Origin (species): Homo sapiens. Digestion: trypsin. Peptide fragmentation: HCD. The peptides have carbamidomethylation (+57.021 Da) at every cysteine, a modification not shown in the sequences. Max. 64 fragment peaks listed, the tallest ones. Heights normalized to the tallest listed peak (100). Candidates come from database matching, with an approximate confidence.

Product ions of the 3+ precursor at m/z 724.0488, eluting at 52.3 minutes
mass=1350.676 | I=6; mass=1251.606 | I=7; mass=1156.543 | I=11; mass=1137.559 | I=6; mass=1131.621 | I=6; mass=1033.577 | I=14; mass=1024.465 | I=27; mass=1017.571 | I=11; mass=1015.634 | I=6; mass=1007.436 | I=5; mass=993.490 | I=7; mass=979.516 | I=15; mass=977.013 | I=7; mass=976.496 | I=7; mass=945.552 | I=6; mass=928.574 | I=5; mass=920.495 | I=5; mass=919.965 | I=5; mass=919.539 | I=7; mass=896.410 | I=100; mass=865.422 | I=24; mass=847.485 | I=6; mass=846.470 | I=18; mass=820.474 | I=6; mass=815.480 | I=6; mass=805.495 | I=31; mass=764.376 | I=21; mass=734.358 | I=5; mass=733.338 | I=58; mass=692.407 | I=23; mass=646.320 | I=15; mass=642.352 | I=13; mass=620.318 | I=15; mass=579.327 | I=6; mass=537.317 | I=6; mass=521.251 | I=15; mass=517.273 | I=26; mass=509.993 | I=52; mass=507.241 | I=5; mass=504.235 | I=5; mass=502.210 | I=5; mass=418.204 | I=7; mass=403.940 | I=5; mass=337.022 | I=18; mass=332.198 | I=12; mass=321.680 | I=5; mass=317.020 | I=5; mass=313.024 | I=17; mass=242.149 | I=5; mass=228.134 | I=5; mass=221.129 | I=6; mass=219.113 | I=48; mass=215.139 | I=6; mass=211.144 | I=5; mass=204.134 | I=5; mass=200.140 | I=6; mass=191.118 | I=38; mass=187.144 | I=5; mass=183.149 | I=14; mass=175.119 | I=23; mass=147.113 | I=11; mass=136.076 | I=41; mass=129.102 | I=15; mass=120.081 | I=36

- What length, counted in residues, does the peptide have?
  18 residues in total.

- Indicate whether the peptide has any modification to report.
  The answer is no.

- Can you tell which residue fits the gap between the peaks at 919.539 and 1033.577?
  For a gap of 114.038, the match is asparagine (N), with residue mass 114.043.

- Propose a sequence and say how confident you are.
  AFLFNKVVNLQYSEVQDR
Estimated confidence: confident

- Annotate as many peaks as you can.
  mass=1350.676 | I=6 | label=y11; mass=1251.606 | I=7 | label=y10; mass=1156.543 | I=11 | label=?; mass=1137.559 | I=6 | label=y9; mass=1131.621 | I=6 | label=?; mass=1033.577 | I=14 | label=b9; mass=1024.465 | I=27 | label=y8; mass=1017.571 | I=11 | label=?; mass=1015.634 | I=6 | label=?; mass=1007.436 | I=5 | label=y8-NH3; mass=993.490 | I=7 | label=?; mass=979.516 | I=15 | label=?; mass=977.013 | I=7 | label=?; mass=976.496 | I=7 | label=y16(2+); mass=945.552 | I=6 | label=?; mass=928.574 | I=5 | label=?; mass=920.495 | I=5 | label=?; mass=919.965 | I=5 | label=y15(2+); mass=919.539 | I=7 | label=b8; mass=896.410 | I=100 | label=y7; mass=865.422 | I=24 | label=?; mass=847.485 | I=6 | label=?; mass=846.470 | I=18 | label=?; mass=820.474 | I=6 | label=b7; mass=815.480 | I=6 | label=?; mass=805.495 | I=31 | label=?; mass=764.376 | I=21 | label=?; mass=734.358 | I=5 | label=?; mass=733.338 | I=58 | label=y6; mass=692.407 | I=23 | label=?; mass=646.320 | I=15 | label=y5; mass=642.352 | I=13 | label=?; mass=620.318 | I=15 | label=?; mass=579.327 | I=6 | label=?; mass=537.317 | I=6 | label=?; mass=521.251 | I=15 | label=?; mass=517.273 | I=26 | label=y4; mass=509.993 | I=52 | label=?; mass=507.241 | I=5 | label=?; mass=504.235 | I=5 | label=y8-NH3(2+); mass=502.210 | I=5 | label=?; mass=418.204 | I=7 | label=y3; mass=403.940 | I=5 | label=?; mass=337.022 | I=18 | label=?; mass=332.198 | I=12 | label=b3; mass=321.680 | I=5 | label=?; mass=317.020 | I=5 | label=?; mass=313.024 | I=17 | label=?; mass=242.149 | I=5 | label=internal-LQ; mass=228.134 | I=5 | label=internal-NL; mass=221.129 | I=6 | label=?; mass=219.113 | I=48 | label=b2; mass=215.139 | I=6 | label=?; mass=211.144 | I=5 | label=?; mass=204.134 | I=5 | label=?; mass=200.140 | I=6 | label=internal-NL-CO; mass=191.118 | I=38 | label=a2; mass=187.144 | I=5 | label=?; mass=183.149 | I=14 | label=?; mass=175.119 | I=23 | label=y1; mass=147.113 | I=11 | label=?; mass=136.076 | I=41 | label=Y immonium; mass=129.102 | I=15 | label=?; mass=120.081 | I=36 | label=F immonium

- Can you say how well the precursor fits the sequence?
  The error is +1.3 ppm relative to the theoretical m/z of 724.0479.